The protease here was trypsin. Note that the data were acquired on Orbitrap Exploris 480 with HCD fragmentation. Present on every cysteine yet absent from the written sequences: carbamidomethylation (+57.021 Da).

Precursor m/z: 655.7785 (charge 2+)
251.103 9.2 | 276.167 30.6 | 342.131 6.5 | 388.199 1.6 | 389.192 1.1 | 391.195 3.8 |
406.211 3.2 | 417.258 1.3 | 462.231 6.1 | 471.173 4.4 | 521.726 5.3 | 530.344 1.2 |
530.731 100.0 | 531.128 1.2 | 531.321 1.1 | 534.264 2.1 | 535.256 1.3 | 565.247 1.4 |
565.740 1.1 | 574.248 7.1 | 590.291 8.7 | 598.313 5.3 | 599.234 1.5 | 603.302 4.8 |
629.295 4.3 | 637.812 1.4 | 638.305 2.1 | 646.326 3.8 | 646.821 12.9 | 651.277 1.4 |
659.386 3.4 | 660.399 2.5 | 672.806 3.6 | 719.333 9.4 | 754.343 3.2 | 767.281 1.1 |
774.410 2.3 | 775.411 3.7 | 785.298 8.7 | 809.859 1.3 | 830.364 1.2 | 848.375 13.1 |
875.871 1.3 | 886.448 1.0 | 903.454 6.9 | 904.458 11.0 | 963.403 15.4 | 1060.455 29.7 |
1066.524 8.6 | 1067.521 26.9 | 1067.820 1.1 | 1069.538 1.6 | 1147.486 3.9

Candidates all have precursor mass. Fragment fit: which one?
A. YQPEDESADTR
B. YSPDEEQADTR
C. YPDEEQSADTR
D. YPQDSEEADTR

B. In terms of matched b and y ions, the counts are 5 for A, 12 for B, 5 for C and 5 for D.

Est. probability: 0.99
Peaks accounted for: b2 = 251.10 | y2 = 276.17 | internal-PDE = 342.13 | y3 = 391.20 | y4 = 462.23 | internal-PDEE = 471.17 | y9-H2O²⁺ = 521.73 | y9²⁺ = 530.73 | y10-H2O²⁺ = 565.25 | y10-NH3²⁺ = 565.74 | y10²⁺ = 574.25 | y5 = 590.29 | internal-PDEEQ = 599.23 | y6 = 719.33 | y7-H2O = 830.36 | y7 = 848.38 | y8 = 963.40 | y9 = 1060.46 | y10 = 1147.49